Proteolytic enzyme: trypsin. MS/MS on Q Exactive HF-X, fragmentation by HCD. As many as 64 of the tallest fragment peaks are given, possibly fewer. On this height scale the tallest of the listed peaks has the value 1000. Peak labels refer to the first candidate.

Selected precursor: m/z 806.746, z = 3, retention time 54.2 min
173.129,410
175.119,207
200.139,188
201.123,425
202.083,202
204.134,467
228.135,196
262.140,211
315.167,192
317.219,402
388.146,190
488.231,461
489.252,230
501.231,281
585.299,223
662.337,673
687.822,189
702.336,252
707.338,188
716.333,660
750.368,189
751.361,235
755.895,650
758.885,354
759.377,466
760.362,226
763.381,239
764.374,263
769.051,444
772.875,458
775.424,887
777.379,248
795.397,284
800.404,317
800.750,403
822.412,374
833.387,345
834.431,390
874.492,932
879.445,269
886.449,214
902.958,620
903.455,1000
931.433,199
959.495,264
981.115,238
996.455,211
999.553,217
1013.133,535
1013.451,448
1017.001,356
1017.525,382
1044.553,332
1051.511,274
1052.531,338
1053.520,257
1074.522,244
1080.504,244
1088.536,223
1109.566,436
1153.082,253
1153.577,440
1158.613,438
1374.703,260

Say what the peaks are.
a2+ 173.129, b2+ 201.123, SN internal 202.083, y2+ 204.134, b3+ 315.167, y3+ 317.219, SNAD internal 388.146, b5+ 501.231, y6+ 662.337, b13++ 687.822, b14-H2O++ 707.338, b14++ 716.333, b7+ 751.361, b15-NH3++ 764.374, y22+++ 769.051, b15++ 772.875, y7+ 775.424, prec-H2O+++ 800.750, b16++ 822.412, y16++ 834.431, y8+ 874.492, y17++ 902.958, y17++ isotope 903.455, y18++ 959.495, y19++ 1017.001, b20++ 1051.511, y20++ 1052.531, y21++ 1109.566, y22++ 1153.082, y22++ isotope 1153.577, y11+ 1158.613, y13+ 1374.703

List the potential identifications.
LSNADIHGVHSENGLVLSEELGK
ID confidence: 99%